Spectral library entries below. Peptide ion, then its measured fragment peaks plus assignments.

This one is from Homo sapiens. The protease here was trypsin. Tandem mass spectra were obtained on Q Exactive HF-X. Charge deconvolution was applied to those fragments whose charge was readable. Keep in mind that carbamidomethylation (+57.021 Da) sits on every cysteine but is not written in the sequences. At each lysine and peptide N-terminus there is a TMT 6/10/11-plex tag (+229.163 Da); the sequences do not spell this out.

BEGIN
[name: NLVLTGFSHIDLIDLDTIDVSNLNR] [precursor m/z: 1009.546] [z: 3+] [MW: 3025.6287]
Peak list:
[110.072, 0.59] <imm. H>
[120.081, 0.12] <imm. F>
[175.120, 0.07] <y(1)>
[197.104, 0.06] <int. SH-CO>
[223.156, 0.04] <int. HI-CO>
[225.099, 0.03] <int. SH>
[230.171, 0.24] <cleaved tag>
[248.181, 0.03]
[251.151, 0.03] <int. HI>
[263.192, 0.05]
[344.214, 0.06] <b(1)>
[366.178, 0.08] <int. HID>
[376.276, 0.09]
[377.239, 0.07]
[402.247, 0.03] <y(3)>
[447.314, 0.04]
[453.211, 0.06] <int. SHID>
[457.299, 0.11] <b(2)>
[490.325, 0.04]
[556.368, 0.22] <b(3)>
[561.358, 0.08]
[576.841, 0.03]
[603.323, 0.06] <y(5)>
[660.428, 0.04]
[669.452, 0.18] <b(4)>
[702.391, 0.28] <y(6)>
[770.498, 0.11] <b(5)>
[773.515, 0.04]
[809.511, 0.09] <b(6)-H2O>
[817.419, 0.07] <y(7)>
[827.523, 0.18] <b(6)>
[892.465, 0.13]
[901.572, 0.05]
[930.501, 0.04] <y(8)>
[946.595, 0.08] <a(7)>
[974.591, 0.19] <b(7)>
[1005.551, 0.08]
[1014.655, 0.05]
[1031.550, 0.20] <y(9)>
[1043.613, 0.15] <b(8)-H2O>
[1061.623, 0.44] <b(8)>
[1118.634, 0.05]
[1146.577, 0.11] <y(10)>
[1170.687, 0.22] <a(9)>
[1180.671, 0.23] <b(9)-H2O>
[1198.682, 0.21] <b(9)>
[1246.692, 0.05]
[1259.661, 0.18] <y(11)>
[1283.771, 0.05] <a(10)>
[1311.764, 0.08] <b(10)>
[1327.817, 0.04]
[1372.853, 0.06]
[1374.690, 0.27] <y(12)>
[1382.761, 0.13]
[1408.784, 0.05] <b(11)-H2O>
[1426.794, 1.00] <b(11)>
[1487.774, 0.13] <y(13)>
[1539.877, 0.13] <b(12)>
[1600.855, 0.08] <y(14)>
[1715.885, 0.15] <y(15)>
[1767.988, 0.11] <b(14)>
[2001.174, 0.06]
[2018.204, 0.56]
[3007.909, 0.09]
END
How sure: 99%

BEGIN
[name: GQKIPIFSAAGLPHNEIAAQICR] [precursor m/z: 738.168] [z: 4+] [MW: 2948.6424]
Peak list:
[110.071, 0.13] <imm. H>
[120.081, 0.05] <imm. F>
[166.061, 0.06]
[175.119, 0.10] <y(1)>
[183.149, 0.04] <int. IP-CO>
[200.103, 0.02] <int. AQ>
[207.124, 0.13] <int. PH-CO>
[211.144, 0.03] <int. IP>
[230.170, 0.14] <cleaved tag>
[235.119, 0.20] <int. PH>
[244.093, 0.03] <int. NE>
[252.109, 0.03] <int. HN>
[271.140, 0.03] <int. AAQ>
[318.123, 0.06] <y(2)-NH3>
[335.150, 0.03] <y(2)>
[349.162, 0.05] <int. PHN>
[376.276, 0.04]
[448.233, 0.02] <y(3)>
[478.205, 0.05] <int. PHNE>
[576.292, 0.03] <y(4)>
[636.360, 0.02]
[647.330, 0.09] <y(5)>
[718.367, 0.23] <y(6)>
[728.468, 0.04]
[744.513, 0.05] <a(3)>
[772.508, 0.18] <b(3)>
[831.451, 0.16] <y(7)>
[857.598, 0.20] <a(4)>
[885.593, 0.44] <b(4)>
[960.493, 0.15] <y(8)>
[962.608, 0.08]
[982.646, 0.05] <b(5)>
[1057.510, 0.05] <y(9)-NH3>
[1067.735, 0.12] <a(6)>
[1074.536, 0.34] <y(9)>
[1095.730, 0.31] <b(6)>
[1194.568, 0.04] <y(10)-NH3>
[1211.595, 0.19] <y(10)>
[1214.804, 0.04] <a(7)>
[1221.578, 0.04]
[1222.562, 0.03]
[1242.799, 0.21] <b(7)>
[1291.625, 0.05] <y(11)-NH3>
[1301.835, 0.03] <a(8)>
[1308.647, 0.24] <y(11)>
[1311.822, 0.10] <b(8)-H2O>
[1320.696, 0.05]
[1329.831, 0.34] <b(8)>
[1334.720, 0.04]
[1372.875, 0.07] <a(9)>
[1382.858, 0.12] <b(9)-H2O>
[1400.868, 0.31] <b(9)>
[1443.910, 0.02] <a(10)>
[1463.761, 0.03]
[1471.906, 0.33] <b(10)>
[1476.818, 0.25]
[1528.927, 1.00] <b(11)>
[1614.017, 0.07] <a(12)>
[1642.012, 0.18] <b(12)>
[1876.124, 0.04] <b(14)>
[1990.167, 0.06] <b(15)>
[2091.211, 0.02] <a(16)>
[2119.208, 0.10] <b(16)>
[2213.205, 0.08]
END
How sure: 99%

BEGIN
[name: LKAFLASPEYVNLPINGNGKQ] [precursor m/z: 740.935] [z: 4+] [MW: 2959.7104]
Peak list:
[110.071, 0.05]
[120.081, 0.02] <imm. F>
[136.076, 0.22] <imm. Y>
[147.076, 0.02] <y(1)>
[175.119, 0.02]
[183.149, 0.14] <int. LP-CO>
[199.108, 0.02] <int. PE-CO>
[200.139, 0.02] <int. NL-CO>
[211.144, 0.06] <int. LP>
[214.119, 0.02] <int. VN>
[227.103, 0.07] <int. PE>
[228.134, 0.02] <int. NL>
[230.170, 0.10] <cleaved tag>
[235.144, 0.03] <int. YV-CO>
[243.134, 0.03]
[263.139, 0.02] <int. YV>
[325.187, 0.04] <int. NLP>
[340.186, 0.02]
[376.275, 0.03]
[390.166, 0.06] <int. PEY>
[467.188, 0.03]
[504.334, 0.02] <y(2)>
[561.356, 0.08] <y(3)>
[675.400, 0.03] <y(4)>
[700.392, 0.02]
[732.420, 0.11] <y(5)>
[829.437, 0.04] <y(6)-NH3>
[846.463, 0.16] <y(6)>
[900.611, 0.02] <b(4)-H2O>
[910.533, 0.03]
[918.618, 0.08] <b(4)>
[959.548, 0.03] <y(7)>
[970.515, 0.02]
[999.679, 0.06]
[1031.702, 0.13] <b(5)>
[1039.575, 0.09] <y(8)-NH3>
[1056.600, 0.30] <y(8)>
[1098.748, 0.12]
[1102.739, 0.27] <b(6)>
[1161.776, 0.04] <a(7)>
[1171.760, 0.11] <b(7)-H2O>
[1189.772, 0.53] <b(7)>
[1211.832, 0.10]
[1282.869, 0.12]
[1387.871, 0.10] <a(9)>
[1397.854, 0.02] <b(9)-H2O>
[1415.867, 1.00] <b(9)>
[1419.926, 0.03]
[1532.929, 0.02]
[1534.955, 0.07]
[1535.957, 0.22]
[1550.935, 0.16] <a(10)>
[1560.920, 0.02] <b(10)-H2O>
[1578.930, 0.47] <b(10)>
[1635.026, 0.02]
[1677.999, 0.16] <b(11)>
[1732.043, 0.05]
[1747.016, 0.02]
[1750.053, 0.43]
[1792.042, 0.16] <b(12)>
[1847.105, 0.04]
[1905.125, 0.06] <b(13)>
[2065.132, 0.04]
[2220.252, 0.11]
END
How sure: 99%

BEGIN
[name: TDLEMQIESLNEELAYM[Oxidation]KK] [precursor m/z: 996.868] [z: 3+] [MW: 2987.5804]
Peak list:
[101.071, 0.03] <imm. Q>
[104.053, 0.05] <imm. M>
[173.150, 0.03]
[176.160, 0.03]
[230.170, 0.25] <cleaved tag>
[243.134, 0.04] <int. LE>
[244.093, 0.06] <int. NE>
[260.106, 0.07] <int. MQ>
[273.212, 0.04]
[301.243, 0.05]
[312.156, 0.05]
[331.217, 0.05] <b(1)>
[373.135, 0.04] <int. NEE>
[376.275, 0.11] <y(1)>
[446.245, 0.26] <b(2)>
[559.329, 0.08] <b(3)>
[660.378, 0.04] <a(4)>
[688.372, 0.40] <b(4)>
[733.534, 0.10] <y(2)>
[816.571, 0.04] <y(3)-CH4SO>
[817.406, 0.03]
[819.413, 0.27] <b(5)>
[836.439, 0.05]
[919.476, 0.06] <a(6)>
[947.472, 0.54] <b(6)>
[979.636, 0.25] <y(4)-CH4SO>
[1043.634, 0.07] <y(4)>
[1050.673, 0.28] <y(5)-CH4SO>
[1060.556, 0.31] <b(7)>
[1114.670, 0.09] <y(5)>
[1163.757, 0.19] <y(6)-CH4SO>
[1189.598, 0.24] <b(8)>
[1227.756, 0.06] <y(6)>
[1258.617, 0.11] <b(9)-H2O>
[1276.630, 0.12] <b(9)>
[1292.799, 0.12] <y(7)-CH4SO>
[1356.799, 0.04] <y(7)>
[1371.704, 0.07] <b(10)-H2O>
[1389.713, 0.04] <b(10)>
[1421.843, 0.08] <y(8)-CH4SO>
[1503.754, 0.04] <b(11)>
[1535.885, 0.13] <y(9)-CH4SO>
[1599.884, 0.04] <y(9)>
[1632.799, 0.03] <b(12)>
[1736.001, 0.10] <y(11)-CH4SO>
[1761.836, 0.03] <b(13)>
[1865.042, 0.08] <y(12)-CH4SO>
[1929.045, 0.03] <y(12)>
[1977.124, 0.04]
[2236.221, 0.03]
[2446.696, 0.17]
[2694.422, 0.03]
[2748.441, 0.09]
[2752.448, 0.07]
[2766.464, 0.27]
[2769.467, 0.15]
[2814.435, 0.03]
[2830.461, 0.06]
[2833.468, 0.05]
[2906.574, 0.21]
[2923.590, 1.00]
[2970.569, 0.07]
[2972.562, 0.04]
[2987.587, 0.35]
END
How sure: 99%